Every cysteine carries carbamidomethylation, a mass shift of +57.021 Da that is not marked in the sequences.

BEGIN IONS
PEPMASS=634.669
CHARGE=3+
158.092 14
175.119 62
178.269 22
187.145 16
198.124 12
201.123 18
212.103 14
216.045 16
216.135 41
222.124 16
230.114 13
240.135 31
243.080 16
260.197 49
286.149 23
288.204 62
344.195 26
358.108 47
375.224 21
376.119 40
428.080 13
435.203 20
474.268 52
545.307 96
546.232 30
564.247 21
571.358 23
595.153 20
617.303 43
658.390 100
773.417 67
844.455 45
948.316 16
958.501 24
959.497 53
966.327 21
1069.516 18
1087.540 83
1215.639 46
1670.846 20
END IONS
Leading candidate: SKQTLEKENADLAGELR (99%)
Modifications: none
Monoisotopic mass: 1900.9854 Da
Share of listed intensity explained: 55%
Backbone bonds with an ion: 12 of 16
Source protein: Myosin-11 (Myh11, O08638)
Location: 1225-1241
Measured neutral mass: 1900.985 Da
Order taken from the database: S1-K2, T4-E6, G14-E15
Peak annotations: 175.119 [y(1)], 288.204 [y(2)], 474.268 [y(4)], 545.307 [y(5)], 658.390 [y(6)], 773.417 [y(7)], 844.455 [y(8)], 958.501 [y(9)], 1087.540 [y(10)], 1215.639 [y(11)], 216.135 [b(2)], 344.195 [b(3)], 158.092 [y(1)-NH3], 198.124 [b(2)-H2O], 212.103 [internal-QT-H2O], 230.114 [internal-QT]

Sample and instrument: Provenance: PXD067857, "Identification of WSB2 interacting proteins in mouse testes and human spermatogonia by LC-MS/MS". Organisms in this study: Homo sapiens and Mus musculus. Experimental condition: material: testis lysate; treatment: anti-WSB2 pull-down. The peptides come from proteins digested with trypsin. Spectra from Orbitrap Fusion Lumos. Where isotope peaks gave a fragment's charge, it was converted to its singly charged m/z.